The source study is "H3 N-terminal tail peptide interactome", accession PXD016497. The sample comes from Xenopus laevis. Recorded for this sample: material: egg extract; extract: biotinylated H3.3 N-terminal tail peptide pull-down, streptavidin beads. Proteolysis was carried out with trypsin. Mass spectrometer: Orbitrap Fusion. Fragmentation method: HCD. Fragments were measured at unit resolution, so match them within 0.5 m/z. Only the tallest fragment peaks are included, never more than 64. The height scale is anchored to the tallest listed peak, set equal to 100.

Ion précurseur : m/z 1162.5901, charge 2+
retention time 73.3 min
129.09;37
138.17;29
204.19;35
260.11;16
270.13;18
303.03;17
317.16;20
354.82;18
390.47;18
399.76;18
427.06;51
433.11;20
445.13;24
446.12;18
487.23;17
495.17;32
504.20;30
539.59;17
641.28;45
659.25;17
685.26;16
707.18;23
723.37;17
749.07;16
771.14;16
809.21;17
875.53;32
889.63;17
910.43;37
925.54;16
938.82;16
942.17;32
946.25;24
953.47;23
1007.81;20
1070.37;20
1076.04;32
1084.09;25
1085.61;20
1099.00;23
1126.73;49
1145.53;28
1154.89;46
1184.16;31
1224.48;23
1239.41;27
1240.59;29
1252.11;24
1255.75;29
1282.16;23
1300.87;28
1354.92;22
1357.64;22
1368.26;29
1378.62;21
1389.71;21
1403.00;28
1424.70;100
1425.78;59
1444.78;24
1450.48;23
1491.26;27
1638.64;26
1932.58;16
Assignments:
| m/z | ion |
|---|---|
| 260.11 | y2 +LK |
| 504.20 | y4 +ED |
| 641.28 | y5 +H |
| 910.43 | y8 +GVL |
| 1424.70 | y13 |
| 445.13 | b5 |
| 1085.61 | b11 |
| 129.09 | y1-H2O |
| 487.23 | y4-NH3 |
| 270.13 | b3-NH3 |
| 427.06 | b5-H2O |
| 659.25 | a7 |
| 1425.78 | y13 M+1 |
Proposed peptide: SAQSALENVNAISEGVLHEDLK 90%
Modifications: none | Precursor error: +0.0 ppm | Explained intensity: 28% | Stretches of unproven order: S1-A5, L6-V9, N10-A11, I12-E14, G15-L17, E19-D20, L21-K22